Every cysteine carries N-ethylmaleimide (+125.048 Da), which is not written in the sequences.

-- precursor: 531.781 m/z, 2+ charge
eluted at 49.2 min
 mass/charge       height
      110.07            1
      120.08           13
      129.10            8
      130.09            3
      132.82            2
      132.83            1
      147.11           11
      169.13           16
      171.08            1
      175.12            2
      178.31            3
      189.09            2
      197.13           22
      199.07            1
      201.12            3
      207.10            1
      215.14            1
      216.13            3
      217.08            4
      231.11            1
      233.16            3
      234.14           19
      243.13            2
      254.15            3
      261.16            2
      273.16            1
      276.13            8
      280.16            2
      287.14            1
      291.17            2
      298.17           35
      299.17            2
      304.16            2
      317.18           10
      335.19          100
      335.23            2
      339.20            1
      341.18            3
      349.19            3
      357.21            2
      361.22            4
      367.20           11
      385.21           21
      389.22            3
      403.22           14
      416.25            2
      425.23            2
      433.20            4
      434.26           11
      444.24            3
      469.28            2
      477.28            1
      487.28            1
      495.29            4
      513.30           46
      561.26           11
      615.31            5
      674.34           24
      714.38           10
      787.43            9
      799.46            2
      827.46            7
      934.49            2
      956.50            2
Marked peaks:
- 175.12: y1 +R
- 304.16: y2 +E
- 433.20: y3 +E
- 561.26: y4 +Q
- 674.34: y5 +L
- 787.43: y6 +I
- 934.49: y7 +F
- 276.13: b3 +AGF
- 389.22: b4 +I
- 361.22: a4
- 120.08: imm(F)
Best hit: AGFILQEER
Confidence in the match: 99%
Modified residues: none
Chemical formula: C47H75N13O15
Monoisotopic mass: 1061.5506 Da
Explained intensity: 16%
Bond coverage: 7 of 8
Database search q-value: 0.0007
Measured neutral mass: 1061.547 Da
Residues the ladder does not order: A1-G2

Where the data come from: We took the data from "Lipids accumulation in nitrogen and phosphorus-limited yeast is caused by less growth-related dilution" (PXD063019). The study's record names Yarrowia lipolytica and Rhodotorula toruloides. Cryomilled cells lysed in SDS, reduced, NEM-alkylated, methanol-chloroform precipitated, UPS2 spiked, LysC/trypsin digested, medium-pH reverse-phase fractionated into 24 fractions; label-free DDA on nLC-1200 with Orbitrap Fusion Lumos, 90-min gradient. Conditions of this sample: strain: IFO0880; material: cells; method: label-free data-dependent acquisition, Orbitrap Fusion Lumos. Cleavage enzyme: trypsin. These are HCD spectra.